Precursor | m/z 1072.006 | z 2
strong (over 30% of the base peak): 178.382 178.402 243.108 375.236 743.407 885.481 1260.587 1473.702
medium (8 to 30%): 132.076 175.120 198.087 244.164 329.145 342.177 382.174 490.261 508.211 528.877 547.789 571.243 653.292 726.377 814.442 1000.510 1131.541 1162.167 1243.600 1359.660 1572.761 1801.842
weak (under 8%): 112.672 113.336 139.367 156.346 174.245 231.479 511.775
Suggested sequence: (+57.02)-GQVGGDVNVEMDAAPGVDLSR - low
Explained peaks: y7 743.407, b2 243.108, y9 885.481, y12 1260.587, y3 375.236, y14 1473.702, y8 814.442, y18 1801.842, y11 1131.541, y13 1359.660, y7-NH3 726.377, y10 1000.510, y4 490.261, int(DVN) 329.145, y15 1572.761, b3 342.177, b6 571.243, b7-NH3 653.292, b4-NH3 382.174, y1 175.120

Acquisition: Species of origin: Homo sapiens. The sample: material: facial skin (microdermabrasion sample). Proteins were proteolysed with trypsin. The spectra come from Orbitrap Fusion Lumos, and fragmentation was by HCD.